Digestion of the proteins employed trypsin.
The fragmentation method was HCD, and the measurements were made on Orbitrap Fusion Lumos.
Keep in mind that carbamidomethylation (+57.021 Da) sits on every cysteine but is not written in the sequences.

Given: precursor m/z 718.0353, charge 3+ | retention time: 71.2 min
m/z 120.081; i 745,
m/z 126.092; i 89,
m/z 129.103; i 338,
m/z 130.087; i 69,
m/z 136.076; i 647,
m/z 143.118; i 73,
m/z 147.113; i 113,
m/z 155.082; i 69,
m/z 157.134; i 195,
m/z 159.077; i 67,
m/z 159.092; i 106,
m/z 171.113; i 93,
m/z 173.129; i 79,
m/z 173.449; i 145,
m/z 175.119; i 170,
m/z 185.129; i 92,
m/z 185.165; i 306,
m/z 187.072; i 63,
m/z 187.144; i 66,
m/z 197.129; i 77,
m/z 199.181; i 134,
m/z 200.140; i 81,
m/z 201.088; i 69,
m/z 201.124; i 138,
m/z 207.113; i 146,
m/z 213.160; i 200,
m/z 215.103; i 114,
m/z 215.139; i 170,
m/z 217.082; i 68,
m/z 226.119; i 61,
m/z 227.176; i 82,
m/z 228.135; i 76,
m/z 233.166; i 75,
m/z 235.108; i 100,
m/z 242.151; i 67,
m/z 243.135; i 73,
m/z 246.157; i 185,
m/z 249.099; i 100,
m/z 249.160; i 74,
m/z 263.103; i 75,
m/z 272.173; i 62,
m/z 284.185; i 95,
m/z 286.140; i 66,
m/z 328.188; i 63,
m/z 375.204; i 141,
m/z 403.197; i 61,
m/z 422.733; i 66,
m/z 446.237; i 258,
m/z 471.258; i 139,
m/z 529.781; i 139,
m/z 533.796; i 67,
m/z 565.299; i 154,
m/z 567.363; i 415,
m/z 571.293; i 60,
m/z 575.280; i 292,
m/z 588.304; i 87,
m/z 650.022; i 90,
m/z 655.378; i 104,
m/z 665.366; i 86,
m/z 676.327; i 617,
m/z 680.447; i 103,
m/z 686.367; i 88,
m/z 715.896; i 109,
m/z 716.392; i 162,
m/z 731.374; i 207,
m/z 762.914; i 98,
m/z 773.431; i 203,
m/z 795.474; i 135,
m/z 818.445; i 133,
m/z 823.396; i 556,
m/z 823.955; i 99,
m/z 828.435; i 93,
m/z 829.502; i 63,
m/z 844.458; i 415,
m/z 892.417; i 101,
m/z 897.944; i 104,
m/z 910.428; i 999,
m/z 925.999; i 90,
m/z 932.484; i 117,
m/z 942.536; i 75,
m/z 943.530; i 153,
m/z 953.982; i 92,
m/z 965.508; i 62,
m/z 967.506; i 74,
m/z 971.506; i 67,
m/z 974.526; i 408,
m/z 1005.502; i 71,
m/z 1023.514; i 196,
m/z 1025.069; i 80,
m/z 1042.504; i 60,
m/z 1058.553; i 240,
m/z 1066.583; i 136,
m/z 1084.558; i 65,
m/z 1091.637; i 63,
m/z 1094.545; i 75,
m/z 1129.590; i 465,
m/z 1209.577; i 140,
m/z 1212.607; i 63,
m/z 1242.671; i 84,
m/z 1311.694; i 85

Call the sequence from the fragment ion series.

The neutral mass of the precursor (m/z 718.0353, 3+) is 2151.084 Da.

With water plus a proton (19.018) as the starting point, the y ladder from the C-terminus reads:
y1 175.119: +156.101 = R
y2 246.157: +71.038 = A
y3 375.204: +129.047 = E
y4 446.237: +71.033 = A
y5 575.280: +129.043 = E
y6 676.327: +101.047 = T
y7 823.396: +147.069 = F
y8 910.428: +87.032 = S
y9 1023.514: +113.086 = L/I
y10 1094.545: +71.031 = A
y11 1209.577: +115.032 = D
Final y -> MH+: 942.51 = an unassigned stretch

b series, N-terminal end first, starting from the mass of a proton (1.007):
b? 471.258: +470.251 = an unassigned stretch
b? 731.374: +260.116 = tentatively L/I + M(+15.99), or P + Y, order unknown
b? 844.458: +113.084 = L/I
b? 943.530: +99.072 = V
b? 1058.553: +115.023 = D
b? 1129.590: +71.037 = A
b? 1242.671: +113.081 = L/I

Partial sequence: <470.251><260.116>LVDALSFTEAEAR. I and L are not distinguished.

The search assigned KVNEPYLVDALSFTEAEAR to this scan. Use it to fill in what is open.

470.251 = KVNE (calculated 470.249)
260.116 = PY (calculated 260.116)
The whole peptide comes to 2151.085 Da, against 2151.084 measured.

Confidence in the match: firm
Annotation: 175.12 y1 | 246.16 y2 | 375.20 y3 | 446.24 y4 | 575.28 y5 | 676.33 y6 | 823.40 y7 | 910.43 y8 | 1023.51 y9 | 1094.55 y10 | 1209.58 y11 | 471.26 b4 | 731.37 b6 | 844.46 b7 | 422.73 b7++ | 943.53 b8 | 1058.55 b9 | 529.78 b9++ | 1129.59 b10 | 565.30 b10++ | 1242.67 b11 | 953.98 b17++ | 403.20 y7-H2O++ | 892.42 y8-H2O | 1005.50 y9-H2O | 1311.69 b12-H2O | 157.13 internal AL-CO | 159.08 internal DA-CO | 173.13 internal LS-CO | 185.13 internal AL | 185.17 internal LV-CO | 187.07 internal DA | 201.09 internal EA | 201.12 internal LS | 207.11 internal SF-CO | 213.16 internal LV | 215.10 internal VD | 235.11 internal SF | 286.14 internal VDA | 328.19 internal LVD | 588.30 internal PYLVD | 120.08 Imm-F | 136.08 Imm-Y